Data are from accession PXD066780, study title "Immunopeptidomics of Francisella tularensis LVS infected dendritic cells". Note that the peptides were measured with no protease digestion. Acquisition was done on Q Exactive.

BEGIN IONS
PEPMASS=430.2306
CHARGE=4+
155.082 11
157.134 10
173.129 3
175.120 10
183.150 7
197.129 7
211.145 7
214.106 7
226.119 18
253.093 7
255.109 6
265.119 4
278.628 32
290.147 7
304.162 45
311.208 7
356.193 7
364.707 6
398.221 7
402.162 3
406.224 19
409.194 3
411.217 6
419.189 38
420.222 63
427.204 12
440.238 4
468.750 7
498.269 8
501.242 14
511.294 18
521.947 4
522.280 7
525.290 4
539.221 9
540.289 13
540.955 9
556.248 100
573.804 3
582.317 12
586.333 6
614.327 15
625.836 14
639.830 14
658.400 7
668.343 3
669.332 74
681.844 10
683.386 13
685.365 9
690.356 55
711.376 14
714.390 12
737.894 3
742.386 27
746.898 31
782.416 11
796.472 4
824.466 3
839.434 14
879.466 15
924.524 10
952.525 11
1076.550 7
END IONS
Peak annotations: 155.082 b2+, 183.150 int(PL-CO), 211.145 int(PL), 226.119 b3+, 253.093 int(HD), 278.628 y4++, 304.162 y2+, 356.193 b7++, 402.162 y3-NH3+, 409.194 int(HDR), 411.217 b8-H2O++, 419.189 y3+, 420.222 b8++, 440.238 y7++, 468.750 b9++, 498.269 y12+++, 501.242 int(TDRQ), 521.947 y13+++, 522.280 int(LHDR), 525.290 b10++, 539.221 y4-NH3+, 540.955 y14+++, 556.248 y4+, 573.804 y9-NH3++, 582.317 y9++, 639.830 y10++, 669.332 y5+, 681.844 y11-NH3++, 683.386 a7+, 690.356 y11++, 711.376 b7+, 737.894 y12-H2O++, 746.898 y12++, 782.416 y6+, 839.434 b8+, 879.466 y7+
Match: PGALTDRQPLLHDRE
Chance of being right: 99%
Alternatives: none in contention
PTMs: none; Elemental formula: C73H120N24O24; Theoretical neutral mass: 1716.8907 Da; Share of listed intensity explained: 72%; Backbone bonds with an ion: 13 of 14; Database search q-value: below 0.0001; Neutral mass: 1716.893 Da; Residues the ladder does not order: R14-E15